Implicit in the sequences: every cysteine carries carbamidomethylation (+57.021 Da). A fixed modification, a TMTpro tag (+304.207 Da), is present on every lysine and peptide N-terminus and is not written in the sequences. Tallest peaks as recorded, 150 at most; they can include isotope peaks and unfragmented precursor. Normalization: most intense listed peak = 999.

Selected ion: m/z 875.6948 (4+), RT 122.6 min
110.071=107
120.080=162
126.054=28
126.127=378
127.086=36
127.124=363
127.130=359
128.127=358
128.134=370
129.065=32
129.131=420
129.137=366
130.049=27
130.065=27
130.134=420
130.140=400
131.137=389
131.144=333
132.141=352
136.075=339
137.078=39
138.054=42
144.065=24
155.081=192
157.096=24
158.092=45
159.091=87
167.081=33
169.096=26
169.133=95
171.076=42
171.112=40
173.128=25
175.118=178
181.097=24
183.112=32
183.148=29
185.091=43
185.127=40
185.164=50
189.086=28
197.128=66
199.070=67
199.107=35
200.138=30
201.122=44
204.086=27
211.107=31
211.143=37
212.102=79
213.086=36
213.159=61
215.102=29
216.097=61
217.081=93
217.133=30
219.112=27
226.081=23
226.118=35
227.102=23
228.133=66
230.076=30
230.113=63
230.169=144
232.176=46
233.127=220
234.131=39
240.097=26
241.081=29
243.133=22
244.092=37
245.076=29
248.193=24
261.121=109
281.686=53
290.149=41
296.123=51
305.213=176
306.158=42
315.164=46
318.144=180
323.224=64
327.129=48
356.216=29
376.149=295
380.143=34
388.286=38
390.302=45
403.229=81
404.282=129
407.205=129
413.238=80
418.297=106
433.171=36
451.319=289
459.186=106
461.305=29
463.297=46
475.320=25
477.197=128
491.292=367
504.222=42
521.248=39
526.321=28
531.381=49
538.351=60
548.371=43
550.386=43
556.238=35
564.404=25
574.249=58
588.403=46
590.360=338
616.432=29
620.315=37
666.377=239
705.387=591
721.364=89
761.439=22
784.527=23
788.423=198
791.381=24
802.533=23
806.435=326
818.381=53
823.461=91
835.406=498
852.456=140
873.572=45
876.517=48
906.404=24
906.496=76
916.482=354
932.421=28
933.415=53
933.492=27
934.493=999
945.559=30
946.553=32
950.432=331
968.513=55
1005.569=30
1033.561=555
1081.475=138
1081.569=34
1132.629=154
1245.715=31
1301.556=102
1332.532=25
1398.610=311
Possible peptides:
1. WVDTQVVLALPYDTPVPGYMN[Deamidated]NTVNTMR | 0.99
Mods: deamidation on N21; Chemical formula: C151[13C]7H244N36[15N]2O47S2; Calculated mass: 3498.7488 Da; Matched intensity: 79%; Bond coverage: 19 of 27; Protein match: Glycogen phosphorylase, liver form (Pygl, Q9ET01)
Peak labels: 934.493 -> b5, 705.387 -> b3, 1033.561 -> b6, 835.406 -> y7, 130.134 -> reporter, 129.131 -> reporter, 130.140 -> reporter, 131.137 -> reporter, 126.127 -> reporter, 128.134 -> reporter, 491.292 -> b1, 129.137 -> reporter, 127.124 -> reporter, 127.130 -> reporter, 128.127 -> reporter, 916.482 -> b5-H2O, 132.141 -> reporter, 136.075 -> imm Y, 590.360 -> b2, 131.144 -> reporter, 950.432 -> y8, 806.435 -> b4, 1398.610 -> y12, 376.149 -> internal PYD, 233.127 -> internal PY-CO, 788.423 -> b4-H2O, 155.081 -> internal PG, 318.144 -> internal PGY, 175.118 -> y1, 305.213 -> whole tag, 1132.629 -> b7, 1081.475 -> y9, 407.205 -> y3, 477.197 -> internal PYDT, 261.121 -> internal PY, 1301.556 -> y11, 169.133 -> internal PV-CO, 217.081 -> internal DT, 721.364 -> y6, 159.091 -> imm W, 212.102 -> internal TQ-H2O, 906.496 -> a5, 199.070 -> internal DT-H2O, 228.133 -> internal QV, 197.128 -> internal PV, 230.113 -> internal TQ, 213.159 -> internal VL, 216.097 -> internal NT, 574.249 -> internal PYDTP, 818.381 -> y7-NH3, 933.415 -> y8-NH3, 185.164 -> internal VL-CO, 315.164 -> internal NTV, 463.297 -> a1, 158.092 -> y1-NH3, 201.122 -> internal TV, 504.222 -> y4-NH3, 306.158 -> y2, 185.127 -> internal LA, 171.112 -> internal TP-CO, 137.078 -> imm Y M+1, 234.131 -> internal PY-CO M+1, 521.248 -> y4, 211.143 -> internal LP, 620.315 -> y5, 127.086 -> internal PG-CO, 199.107 -> internal TP, 380.143 -> internal YDT, 183.112 -> internal TV-H2O, 1245.715 -> b8, 230.076 -> internal N[Deamidated]N, 1005.569 -> a6, 200.138 -> internal QV-CO, 215.102 -> internal VD, 183.148 -> internal LP-CO, 932.421 -> y8-H2O, 189.086 -> internal DT-CO, 173.128 -> internal TV-CO, 181.097 -> internal TP-H2O

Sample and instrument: The sample was prepared from Mus musculus. Experimental condition: material: chondrocytes; extract: total protein (unenriched); fraction: 10. enzyme=trypsin. MS used: Orbitrap Fusion Lumos.